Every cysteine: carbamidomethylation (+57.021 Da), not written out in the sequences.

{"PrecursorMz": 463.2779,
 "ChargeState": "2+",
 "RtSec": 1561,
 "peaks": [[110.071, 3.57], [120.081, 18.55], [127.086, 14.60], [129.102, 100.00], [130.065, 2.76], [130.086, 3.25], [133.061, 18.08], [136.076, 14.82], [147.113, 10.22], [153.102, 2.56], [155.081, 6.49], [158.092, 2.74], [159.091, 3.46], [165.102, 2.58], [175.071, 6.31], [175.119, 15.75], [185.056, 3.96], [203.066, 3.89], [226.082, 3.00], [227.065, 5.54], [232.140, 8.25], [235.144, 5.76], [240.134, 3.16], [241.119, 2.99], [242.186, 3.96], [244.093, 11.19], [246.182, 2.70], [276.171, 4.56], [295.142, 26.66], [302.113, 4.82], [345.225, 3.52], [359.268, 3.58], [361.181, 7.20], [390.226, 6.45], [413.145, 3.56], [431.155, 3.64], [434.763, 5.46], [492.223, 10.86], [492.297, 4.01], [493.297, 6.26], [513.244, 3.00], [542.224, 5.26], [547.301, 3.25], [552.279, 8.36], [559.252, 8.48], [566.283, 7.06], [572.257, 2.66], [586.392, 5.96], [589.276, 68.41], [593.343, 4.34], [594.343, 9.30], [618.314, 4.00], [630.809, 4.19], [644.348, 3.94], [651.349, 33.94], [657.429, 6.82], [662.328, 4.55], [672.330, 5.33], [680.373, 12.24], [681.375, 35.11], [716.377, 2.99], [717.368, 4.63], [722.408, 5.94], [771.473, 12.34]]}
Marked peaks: {"147.113": "y1", "246.182": "y2", "359.268": "y3", "586.392": "y5", "657.429": "y6", "771.473": "y7", "434.763": "y8++", "155.081": "b2", "680.373": "b7", "129.102": "y1-H2O", "130.086": "y1-NH3", "127.086": "a2"}
Proposed peptides: {"GPNAVQLVK": "90%"}
Error: +2.1 ppm | Intensity explained: 29% | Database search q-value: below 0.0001 | Protein match: E3 ubiquitin-protein ligase HUWE1 (Huwe1, Q7TMY8) | Residues: 1918-1926 | Protein's organism: Mus musculus | Observed mass: 924.541 Da | Residues the ladder does not order: V5-Q6
Probably co-isolated: KEWDLKPMADR, charge 3, m/z 463.57; its peaks: y1 175.119, y3 361.181, y4 492.223, b4 559.252, y5 589.276, b5 672.330, y6 717.368

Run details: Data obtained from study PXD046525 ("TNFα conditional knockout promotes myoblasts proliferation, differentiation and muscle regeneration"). Derived from Mus musculus. Proteins were digested with trypsin. Tandem mass spectra were obtained on Orbitrap Exploris 480 by means of HCD fragmentation.